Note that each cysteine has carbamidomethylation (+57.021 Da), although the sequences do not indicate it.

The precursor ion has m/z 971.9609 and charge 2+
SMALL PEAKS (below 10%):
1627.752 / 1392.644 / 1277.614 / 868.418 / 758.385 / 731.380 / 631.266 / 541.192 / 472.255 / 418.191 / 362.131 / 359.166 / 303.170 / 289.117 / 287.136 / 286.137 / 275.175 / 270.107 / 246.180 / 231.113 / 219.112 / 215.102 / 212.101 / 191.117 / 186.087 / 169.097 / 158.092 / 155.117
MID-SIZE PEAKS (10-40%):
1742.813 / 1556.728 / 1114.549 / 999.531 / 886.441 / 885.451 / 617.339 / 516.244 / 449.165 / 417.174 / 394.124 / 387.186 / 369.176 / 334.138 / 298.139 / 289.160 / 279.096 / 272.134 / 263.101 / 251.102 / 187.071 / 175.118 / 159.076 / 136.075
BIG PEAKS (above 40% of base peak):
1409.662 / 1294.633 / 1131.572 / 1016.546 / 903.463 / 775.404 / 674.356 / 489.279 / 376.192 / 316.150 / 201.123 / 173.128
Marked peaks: [(175.12, "y1"), (289.16, "y2"), (376.19, "y3"), (489.28, "y4"), (617.34, "y5"), (674.36, "y6"), (775.40, "y7"), (903.46, "y8"), (1016.55, "y9"), (1131.57, "y10"), (1294.63, "y11"), (1409.66, "y12"), (1556.73, "y13"), (1627.75, "y14"), (201.12, "b2"), (316.15, "b3"), (387.19, "b4"), (158.09, "y1-NH3"), (272.13, "y2-NH3"), (359.17, "y3-NH3"), (472.26, "y4-NH3"), (885.45, "y8-H2O"), (886.44, "y8-NH3"), (1114.55, "y10-NH3"), (1277.61, "y11-NH3"), (1392.64, "y12-NH3"), (298.14, "b3-H2O"), (369.18, "b4-H2O"), (516.24, "b5-H2O"), (631.27, "b6-H2O"), (173.13, "a2"), (159.08, "internal-TG"), (186.09, "internal-GQ"), (187.07, "internal-DA"), (191.12, "internal-AF-CO"), (215.10, "internal-VD"), (219.11, "internal-AF"), (251.10, "internal-DY-CO"), (263.10, "internal-FD"), (279.10, "internal-DY"), (286.14, "internal-VDA"), (287.14, "internal-QTG"), (334.14, "internal-DAF"), (394.12, "internal-DYD"), (449.17, "internal-DAFD"), (541.19, "internal-FDYD"), (136.08, "imm Y")]
Peptide call: TVDAFDYDLQTGQISNR, probability 99%
Modified residues: none | Chemical formula: C83H127N23O31 | Precursor error: +0.2 ppm | Bonds covered: 15 of 16 | Peptide ends: one end was not made by the enzyme | Stretches of unproven order: T1-V2

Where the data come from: The protease here was trypsin. Precursors were fragmented using HCD.